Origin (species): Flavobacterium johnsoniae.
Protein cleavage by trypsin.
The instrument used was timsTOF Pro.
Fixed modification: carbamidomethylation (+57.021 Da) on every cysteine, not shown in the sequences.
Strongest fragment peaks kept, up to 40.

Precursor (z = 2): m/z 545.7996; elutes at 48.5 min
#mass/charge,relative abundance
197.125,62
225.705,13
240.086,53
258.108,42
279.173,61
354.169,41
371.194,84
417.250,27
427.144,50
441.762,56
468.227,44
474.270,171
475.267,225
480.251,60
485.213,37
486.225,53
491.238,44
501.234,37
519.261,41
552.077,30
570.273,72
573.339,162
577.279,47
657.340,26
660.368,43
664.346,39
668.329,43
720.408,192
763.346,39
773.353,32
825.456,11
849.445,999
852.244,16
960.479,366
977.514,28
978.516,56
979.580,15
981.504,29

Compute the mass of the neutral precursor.
Subtract 1.00728 from the m/z and multiply the result by 2: 1089.585 Da.

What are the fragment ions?
  417.250 y3 +EIR
  474.270 y4 +G
  573.339 y5 +V
  720.408 y6 +F
  849.445 y7 +E
  977.514 y8 +Q
  371.194 b3 +IQE
  960.479 y8-NH3
  480.251 y8-H2O²⁺
  354.169 b3-NH3
  501.234 b4-NH3
  258.108 internal QE

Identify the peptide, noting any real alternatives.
{"IQEFVGEIR": "99%"}

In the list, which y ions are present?
y3, y4, y5, y6, y7 and y8.